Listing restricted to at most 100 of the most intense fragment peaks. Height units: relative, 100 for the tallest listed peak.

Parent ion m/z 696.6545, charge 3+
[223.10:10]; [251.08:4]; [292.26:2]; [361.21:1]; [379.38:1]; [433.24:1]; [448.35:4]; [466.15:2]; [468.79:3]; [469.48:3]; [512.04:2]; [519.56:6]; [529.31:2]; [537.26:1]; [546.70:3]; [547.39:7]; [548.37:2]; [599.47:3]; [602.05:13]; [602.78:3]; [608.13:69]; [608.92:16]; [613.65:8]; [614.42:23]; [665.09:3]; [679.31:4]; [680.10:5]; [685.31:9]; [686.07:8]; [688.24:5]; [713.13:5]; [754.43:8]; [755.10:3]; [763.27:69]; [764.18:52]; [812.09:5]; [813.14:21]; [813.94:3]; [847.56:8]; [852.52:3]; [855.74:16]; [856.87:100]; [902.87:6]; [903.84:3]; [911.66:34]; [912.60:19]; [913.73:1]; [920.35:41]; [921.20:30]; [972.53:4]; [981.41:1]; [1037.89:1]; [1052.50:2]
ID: TQFSSC(+57.02)ESLLESRPSM(+15.99)GR
Est. probability: 85%
Other candidates: none of these, probability 15%
Modified residues: carbamidomethylation on C6 and oxidation on M16
Chemical formula: C84H138N26O32S2
Theoretical neutral mass: 2086.9412 Da
Share of listed intensity explained: 46%
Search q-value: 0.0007
Residues whose order the peaks leave open: T1-F3, S5-S12, M16-R18
Peak labels: {"813.14": "y14^2+", "856.87": "y15^2+", "685.31": "b12^2+", "763.27": "b13^2+", "812.09": "b14^2+", "855.74": "b15^2+", "847.56": "y15-H2O^2+", "614.42": "y16-H2O^3+", "754.43": "b13-H2O^2+", "920.35": "b16-H2O^2+ or b16-NH3^2+"}

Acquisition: In terms of species, the sample is from Homo sapiens. The protease here was trypsin. Fragment tolerance: 0.5 m/z.